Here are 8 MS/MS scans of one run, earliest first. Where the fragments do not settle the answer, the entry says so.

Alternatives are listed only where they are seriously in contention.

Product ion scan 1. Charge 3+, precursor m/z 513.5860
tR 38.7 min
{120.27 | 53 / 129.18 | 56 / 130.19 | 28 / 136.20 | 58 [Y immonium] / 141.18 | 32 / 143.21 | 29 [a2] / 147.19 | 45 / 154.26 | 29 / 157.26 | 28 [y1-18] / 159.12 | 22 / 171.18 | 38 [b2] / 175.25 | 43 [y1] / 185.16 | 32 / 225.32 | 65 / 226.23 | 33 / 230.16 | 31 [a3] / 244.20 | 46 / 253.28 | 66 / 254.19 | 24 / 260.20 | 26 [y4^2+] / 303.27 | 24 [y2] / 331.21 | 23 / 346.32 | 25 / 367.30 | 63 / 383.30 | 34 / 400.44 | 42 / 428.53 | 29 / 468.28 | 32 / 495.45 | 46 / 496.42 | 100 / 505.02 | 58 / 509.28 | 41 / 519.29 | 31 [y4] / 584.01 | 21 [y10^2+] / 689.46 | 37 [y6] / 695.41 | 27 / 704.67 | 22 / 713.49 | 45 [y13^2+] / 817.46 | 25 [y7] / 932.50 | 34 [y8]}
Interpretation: IGSDAYN(deam)QGLSEKR, probability 90% or IGSDAYNQ(deam)GLSEKR, probability 5%
Localization is not certain.
Cleavages seen: 9 of 13; Order not shown by the fragments: S3-D4, A5-Y6, G9-L10, S11-E12

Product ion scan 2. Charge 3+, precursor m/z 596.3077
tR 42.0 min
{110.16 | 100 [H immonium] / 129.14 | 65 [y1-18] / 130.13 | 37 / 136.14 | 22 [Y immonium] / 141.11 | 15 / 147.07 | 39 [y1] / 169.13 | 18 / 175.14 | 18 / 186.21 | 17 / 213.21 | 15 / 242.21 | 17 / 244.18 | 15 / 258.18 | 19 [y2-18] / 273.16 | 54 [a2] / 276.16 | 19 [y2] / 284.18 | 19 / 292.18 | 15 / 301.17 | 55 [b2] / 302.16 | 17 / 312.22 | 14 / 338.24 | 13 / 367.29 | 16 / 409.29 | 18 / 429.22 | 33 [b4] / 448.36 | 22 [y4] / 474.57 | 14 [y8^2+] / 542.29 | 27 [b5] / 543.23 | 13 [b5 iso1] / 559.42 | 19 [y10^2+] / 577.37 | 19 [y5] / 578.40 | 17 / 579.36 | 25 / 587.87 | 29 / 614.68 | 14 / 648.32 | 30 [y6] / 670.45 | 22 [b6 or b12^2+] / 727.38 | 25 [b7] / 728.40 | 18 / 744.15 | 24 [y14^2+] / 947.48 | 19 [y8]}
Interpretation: HYGALQGLNK(cam)AETAEK, probability 75%

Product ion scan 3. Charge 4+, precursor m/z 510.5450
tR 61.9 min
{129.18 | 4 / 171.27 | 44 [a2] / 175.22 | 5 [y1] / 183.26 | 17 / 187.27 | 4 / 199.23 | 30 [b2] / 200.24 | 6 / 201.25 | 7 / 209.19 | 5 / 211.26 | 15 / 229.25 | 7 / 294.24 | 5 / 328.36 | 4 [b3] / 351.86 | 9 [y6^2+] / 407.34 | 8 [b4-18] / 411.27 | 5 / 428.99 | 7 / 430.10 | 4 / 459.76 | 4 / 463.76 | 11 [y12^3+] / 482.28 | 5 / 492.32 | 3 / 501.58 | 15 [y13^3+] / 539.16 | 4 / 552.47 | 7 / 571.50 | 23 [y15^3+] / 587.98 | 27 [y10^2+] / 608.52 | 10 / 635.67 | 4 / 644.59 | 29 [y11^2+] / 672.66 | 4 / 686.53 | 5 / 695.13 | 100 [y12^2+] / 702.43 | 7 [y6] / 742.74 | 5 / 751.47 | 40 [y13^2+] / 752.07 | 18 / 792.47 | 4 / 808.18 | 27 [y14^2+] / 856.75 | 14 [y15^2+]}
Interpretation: VVEPLITLAK(cam)TDSVANRR, probability 75%

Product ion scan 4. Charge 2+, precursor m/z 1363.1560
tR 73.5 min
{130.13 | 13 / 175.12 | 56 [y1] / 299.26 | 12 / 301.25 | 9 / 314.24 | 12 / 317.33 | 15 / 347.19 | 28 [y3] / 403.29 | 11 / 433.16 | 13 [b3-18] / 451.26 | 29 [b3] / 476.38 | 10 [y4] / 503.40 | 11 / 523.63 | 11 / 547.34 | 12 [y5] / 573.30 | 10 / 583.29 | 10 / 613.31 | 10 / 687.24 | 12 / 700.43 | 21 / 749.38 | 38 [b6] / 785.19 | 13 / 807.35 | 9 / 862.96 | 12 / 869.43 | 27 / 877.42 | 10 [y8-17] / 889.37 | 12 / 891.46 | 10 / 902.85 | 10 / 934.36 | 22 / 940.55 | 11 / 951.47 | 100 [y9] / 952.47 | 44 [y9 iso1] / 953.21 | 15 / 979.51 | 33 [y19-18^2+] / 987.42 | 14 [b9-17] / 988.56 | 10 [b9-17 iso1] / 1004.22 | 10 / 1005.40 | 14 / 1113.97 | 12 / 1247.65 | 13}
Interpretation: MYRPSNPSAIEGLNQDGFSLAEATR picked at isotope +1, probability 90%
Cleavages seen: 7 of 24; Taxon: Salmonella phage; Order not shown by the fragments: M1-R3, P4-N6, P7-D16, G17-L20, A23-T24

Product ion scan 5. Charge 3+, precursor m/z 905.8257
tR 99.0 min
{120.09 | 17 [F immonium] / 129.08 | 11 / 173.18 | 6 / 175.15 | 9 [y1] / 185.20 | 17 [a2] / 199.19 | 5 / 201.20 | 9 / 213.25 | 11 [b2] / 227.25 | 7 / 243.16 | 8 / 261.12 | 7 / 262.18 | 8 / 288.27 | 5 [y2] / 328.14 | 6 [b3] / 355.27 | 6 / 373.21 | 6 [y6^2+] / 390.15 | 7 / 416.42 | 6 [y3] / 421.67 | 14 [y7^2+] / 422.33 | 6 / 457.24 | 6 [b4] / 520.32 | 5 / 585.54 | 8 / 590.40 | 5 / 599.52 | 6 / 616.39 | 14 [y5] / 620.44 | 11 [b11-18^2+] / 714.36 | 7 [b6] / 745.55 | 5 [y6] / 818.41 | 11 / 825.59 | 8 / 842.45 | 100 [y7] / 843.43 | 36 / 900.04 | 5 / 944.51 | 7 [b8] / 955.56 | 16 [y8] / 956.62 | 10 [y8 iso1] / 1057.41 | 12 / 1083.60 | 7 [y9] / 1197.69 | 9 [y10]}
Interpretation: VLDEKEETLLSLFNQLPEAEKLR picked at isotope +1, probability 99%
Cleavages seen: 14 of 22; Order not shown by the fragments: V1-L2, K5-E6, E7-T8, L9-F13, A19-E20

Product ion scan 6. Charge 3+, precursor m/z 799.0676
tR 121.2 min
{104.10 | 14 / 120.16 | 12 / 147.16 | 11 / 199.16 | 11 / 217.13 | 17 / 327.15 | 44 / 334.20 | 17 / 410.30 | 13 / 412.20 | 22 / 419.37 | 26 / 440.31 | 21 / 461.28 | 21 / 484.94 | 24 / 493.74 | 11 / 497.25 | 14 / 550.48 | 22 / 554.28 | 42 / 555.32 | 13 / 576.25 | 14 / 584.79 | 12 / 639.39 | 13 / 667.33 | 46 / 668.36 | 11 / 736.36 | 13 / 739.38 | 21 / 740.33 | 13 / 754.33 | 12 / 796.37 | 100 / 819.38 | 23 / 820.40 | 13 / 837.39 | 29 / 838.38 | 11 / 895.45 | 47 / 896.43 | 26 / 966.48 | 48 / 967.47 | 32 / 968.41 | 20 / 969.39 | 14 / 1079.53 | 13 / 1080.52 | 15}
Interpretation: no confident match

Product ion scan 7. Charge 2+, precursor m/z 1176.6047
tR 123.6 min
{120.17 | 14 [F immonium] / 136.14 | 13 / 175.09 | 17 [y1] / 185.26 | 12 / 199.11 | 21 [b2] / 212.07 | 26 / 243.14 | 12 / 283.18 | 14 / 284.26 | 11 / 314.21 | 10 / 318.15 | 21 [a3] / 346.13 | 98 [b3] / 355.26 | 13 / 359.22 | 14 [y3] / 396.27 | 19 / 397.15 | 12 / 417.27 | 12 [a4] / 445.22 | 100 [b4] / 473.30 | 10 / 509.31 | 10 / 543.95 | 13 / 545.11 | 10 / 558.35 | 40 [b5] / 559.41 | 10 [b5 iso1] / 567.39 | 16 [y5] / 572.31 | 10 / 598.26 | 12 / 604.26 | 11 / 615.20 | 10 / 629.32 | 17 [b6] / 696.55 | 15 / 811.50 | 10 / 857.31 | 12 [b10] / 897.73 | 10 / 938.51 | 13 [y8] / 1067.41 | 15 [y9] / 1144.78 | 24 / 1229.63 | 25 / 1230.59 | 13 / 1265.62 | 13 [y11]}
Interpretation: (+26)-DGFVIAGGGGMVVVEELEHALAR, probability 90%
Cleavages seen: 12 of 22; Order not shown by the fragments: D1-G2, M11-V12, E16-E18, H19-A20, L21-A22

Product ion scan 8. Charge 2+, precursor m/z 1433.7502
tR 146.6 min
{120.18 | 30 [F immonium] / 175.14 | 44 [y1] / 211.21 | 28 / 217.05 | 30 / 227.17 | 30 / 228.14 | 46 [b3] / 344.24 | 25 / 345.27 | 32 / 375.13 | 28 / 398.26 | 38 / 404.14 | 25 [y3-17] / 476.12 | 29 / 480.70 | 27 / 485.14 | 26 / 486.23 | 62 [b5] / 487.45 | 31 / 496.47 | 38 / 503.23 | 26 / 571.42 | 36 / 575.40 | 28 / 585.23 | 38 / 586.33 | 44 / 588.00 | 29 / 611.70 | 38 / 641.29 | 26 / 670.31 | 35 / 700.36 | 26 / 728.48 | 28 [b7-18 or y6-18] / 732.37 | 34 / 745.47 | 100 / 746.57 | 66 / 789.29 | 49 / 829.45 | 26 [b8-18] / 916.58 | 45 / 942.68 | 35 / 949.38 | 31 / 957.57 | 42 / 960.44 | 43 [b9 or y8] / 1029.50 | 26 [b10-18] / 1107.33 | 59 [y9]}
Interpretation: GIGEELM(ox)TLSNIVTGVEFTLPLN(deam)VFR, probability 50% or GIGEELM(ox)TLSN(deam)IVTGVEFTLPLNVFR, probability 5%

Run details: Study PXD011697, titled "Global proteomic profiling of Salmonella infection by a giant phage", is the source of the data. The analysed material came from Salmonella phage SPN3US. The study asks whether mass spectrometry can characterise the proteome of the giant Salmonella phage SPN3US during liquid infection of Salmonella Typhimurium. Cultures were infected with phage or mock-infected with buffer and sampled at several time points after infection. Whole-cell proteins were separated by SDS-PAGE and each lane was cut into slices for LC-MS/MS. Recorded for this sample: material: cells; medium: M9CA medium with glucose. Protease for the digest: trypsin. Analysis was carried out on Orbitrap Fusion Lumos. Expect fragment mass errors of up to 0.5 m/z.